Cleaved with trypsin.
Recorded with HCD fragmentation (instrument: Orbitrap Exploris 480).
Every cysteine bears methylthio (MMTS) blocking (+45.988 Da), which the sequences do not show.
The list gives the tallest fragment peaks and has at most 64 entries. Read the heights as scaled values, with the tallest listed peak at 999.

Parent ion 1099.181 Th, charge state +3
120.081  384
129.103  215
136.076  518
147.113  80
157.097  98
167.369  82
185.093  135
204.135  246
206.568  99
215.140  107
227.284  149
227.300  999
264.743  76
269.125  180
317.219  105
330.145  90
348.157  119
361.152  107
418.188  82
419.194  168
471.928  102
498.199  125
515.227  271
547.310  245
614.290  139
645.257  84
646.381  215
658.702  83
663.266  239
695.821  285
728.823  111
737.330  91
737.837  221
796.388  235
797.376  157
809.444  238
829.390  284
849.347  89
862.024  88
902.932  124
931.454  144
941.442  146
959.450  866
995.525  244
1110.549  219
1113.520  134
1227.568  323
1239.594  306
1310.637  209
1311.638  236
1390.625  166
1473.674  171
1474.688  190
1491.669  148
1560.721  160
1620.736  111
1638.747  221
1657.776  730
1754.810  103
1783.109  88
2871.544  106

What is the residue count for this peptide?
Peptide length = 28 residues.

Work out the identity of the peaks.
mz,ion
959.450,b8
1657.776,y14
136.076,imm. Y
120.081,imm. F
1227.568,b11
1239.594,y10
695.821,b12 2+
829.390,y14 2+
204.135,y2
547.310,y5
995.525,y8
663.266,int(PSYAED)
809.444,y7
1311.638,y11 M+1
796.388,b7
1638.747,b14
737.837,b13-NH3 2+
1110.549,y9
646.381,y6
129.103,y1-H2O
1310.637,y11
269.125,int(PGN)
419.194,int(PSYA)
1390.625,b12
1560.721,y13
1491.669,b13
941.442,b8-H2O
931.454,a8
614.290,b11 2+
185.093,int(PS)
1113.520,b10
902.932,y15 2+
348.157,int(PSY)
1620.736,b14-H2O
215.140,b2
317.219,y3
157.097,int(PS-CO)
737.330,b13-H2O 2+
330.145,int(PSY-H2O)
147.113,y1

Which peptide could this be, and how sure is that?
* LTITHDDYPGNYTFPSYAEDWYVTELGK [good]

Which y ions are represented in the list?
y1, y2, y3, y5, y6, y7, y8, y9, y10, y11, y13, y14 and y15.

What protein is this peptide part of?
Small RNA degrading nuclease 3 (SDN3, Q8RXK2), residues 107 to 134 (not unique: other genes encoding it, 1).